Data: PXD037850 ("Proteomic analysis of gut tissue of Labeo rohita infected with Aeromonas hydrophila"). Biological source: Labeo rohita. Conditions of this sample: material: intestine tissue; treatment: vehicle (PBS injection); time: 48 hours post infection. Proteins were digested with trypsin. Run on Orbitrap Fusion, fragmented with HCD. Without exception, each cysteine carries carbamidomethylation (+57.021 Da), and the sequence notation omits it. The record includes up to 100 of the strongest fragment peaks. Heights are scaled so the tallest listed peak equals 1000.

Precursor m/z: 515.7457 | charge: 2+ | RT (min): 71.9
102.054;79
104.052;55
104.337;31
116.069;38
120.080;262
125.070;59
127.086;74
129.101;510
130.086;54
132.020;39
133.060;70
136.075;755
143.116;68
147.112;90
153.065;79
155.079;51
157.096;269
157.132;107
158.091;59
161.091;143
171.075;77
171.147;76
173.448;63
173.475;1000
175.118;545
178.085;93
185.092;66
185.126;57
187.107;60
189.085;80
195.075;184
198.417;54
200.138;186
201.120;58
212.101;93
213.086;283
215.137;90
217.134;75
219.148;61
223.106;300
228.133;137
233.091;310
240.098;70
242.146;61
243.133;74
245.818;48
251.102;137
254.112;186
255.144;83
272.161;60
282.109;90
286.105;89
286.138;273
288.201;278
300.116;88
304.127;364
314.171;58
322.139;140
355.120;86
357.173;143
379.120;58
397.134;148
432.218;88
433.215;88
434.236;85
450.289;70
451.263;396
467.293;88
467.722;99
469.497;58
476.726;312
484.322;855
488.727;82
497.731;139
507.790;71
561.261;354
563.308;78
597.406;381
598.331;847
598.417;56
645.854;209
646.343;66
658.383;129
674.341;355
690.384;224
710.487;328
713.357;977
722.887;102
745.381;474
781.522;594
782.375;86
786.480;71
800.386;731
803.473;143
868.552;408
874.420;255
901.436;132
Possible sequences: {"[Acetyl]-STSDFYLR": "secure"}
PTMs: acetylation on the N-terminus; Formula: C46H67N11O16; Monoisotopic mass: 1029.4767 Da; Error: +0.1 ppm; Share of listed intensity explained: 30%; Protein: Protein mago nashi homolog (ROHU_014843, A0A498NRF7); Position in protein: 2-9; Taxon: Labeo rohita; Precursor neutral mass: 1029.477 Da
Identified fragments:
y1+: 175.118
y2+: 288.201
y3+: 451.263
y4+: 598.331
y5+: 713.357
y6+: 800.386
y7+: 901.436
y1-NH3+: 158.091
y3-NH3+: 434.236
y6-H2O+: 782.375
b2-H2O+: 213.086
b3-H2O+: 300.116
a1+: 102.054
immonium F: 120.080
immonium Y: 136.075